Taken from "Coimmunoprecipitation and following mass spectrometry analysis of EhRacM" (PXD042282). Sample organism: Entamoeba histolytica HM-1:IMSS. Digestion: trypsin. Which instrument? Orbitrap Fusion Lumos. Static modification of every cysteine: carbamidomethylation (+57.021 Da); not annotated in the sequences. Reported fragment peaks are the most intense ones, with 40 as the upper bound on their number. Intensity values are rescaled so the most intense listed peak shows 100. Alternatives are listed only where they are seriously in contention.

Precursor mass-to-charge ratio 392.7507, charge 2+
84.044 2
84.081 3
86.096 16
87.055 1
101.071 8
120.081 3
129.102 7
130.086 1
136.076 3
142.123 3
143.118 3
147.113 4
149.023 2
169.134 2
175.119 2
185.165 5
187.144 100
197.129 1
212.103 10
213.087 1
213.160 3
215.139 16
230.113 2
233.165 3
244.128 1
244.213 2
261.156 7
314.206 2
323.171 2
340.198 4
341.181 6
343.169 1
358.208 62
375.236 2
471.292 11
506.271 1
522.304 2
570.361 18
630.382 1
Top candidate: TIVLPNK
ID confidence: 99%
Alternatives: nothing close
Modified residues: none
Precursor mass error: +1.8 ppm
Backbone bonds with an ion: 5 of 6
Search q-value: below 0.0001
Peaks accounted for:
y1	147.113
y2	261.156
y3	358.208
y4	471.292
y5	570.361
b2	215.139
b3	314.206
y1-H2O	129.102
y1-NH3	130.086
y2-NH3	244.128
y3-H2O	340.198
y3-NH3	341.181
b2-H2O	197.129
a2	187.144
IV-CO internal	185.165
PN internal	212.103
IV internal	213.160
imm(K-NH3)	84.081
imm(L/I)	86.096
imm(N)	87.055